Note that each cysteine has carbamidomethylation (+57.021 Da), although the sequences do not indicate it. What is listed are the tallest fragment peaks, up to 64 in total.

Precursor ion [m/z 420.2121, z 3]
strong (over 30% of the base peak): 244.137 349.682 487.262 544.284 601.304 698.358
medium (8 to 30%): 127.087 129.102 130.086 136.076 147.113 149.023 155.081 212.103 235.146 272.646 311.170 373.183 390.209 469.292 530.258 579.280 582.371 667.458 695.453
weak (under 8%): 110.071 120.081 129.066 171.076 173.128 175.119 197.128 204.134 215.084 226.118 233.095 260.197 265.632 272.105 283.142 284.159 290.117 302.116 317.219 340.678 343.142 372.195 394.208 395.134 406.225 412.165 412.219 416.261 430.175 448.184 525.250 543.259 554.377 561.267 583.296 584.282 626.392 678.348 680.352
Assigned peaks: {"127.087": "internal PG-CO", "129.066": "b2", "155.081": "internal PG", "175.119": "y1", "212.103": "internal PGG", "215.084": "internal MT-H2O", "226.118": "internal PQ", "233.095": "internal MT", "244.137": "y4++", "272.105": "internal GMT-H2O", "272.646": "y5++", "283.142": "internal GPQ", "290.117": "internal GMT", "340.678": "y7-H2O++", "343.142": "b4-H2O", "349.682": "y7++", "372.195": "y3-H2O", "373.183": "y3-NH3", "390.209": "y3", "406.225": "y8++", "430.175": "b5-H2O", "448.184": "b5", "487.262": "y4", "543.259": "b6-H2O", "544.284": "y5", "561.267": "b6", "583.296": "y6-H2O", "584.282": "y6-NH3", "601.304": "y6", "680.352": "y7-H2O", "698.358": "y7"}
Call: AGMTSLPGGPQSR
Chance of being right: 0.99
Other possibilities: none found
Bonds covered: 8 of 12
Taxon: Homo sapiens
Neutral mass: 1257.614 Da
Order not fixed by the main ion series: A1-G2, M3-S5, Q11-S12

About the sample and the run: The sample is from Homo sapiens. Digestion: trypsin. Dissociation method: HCD.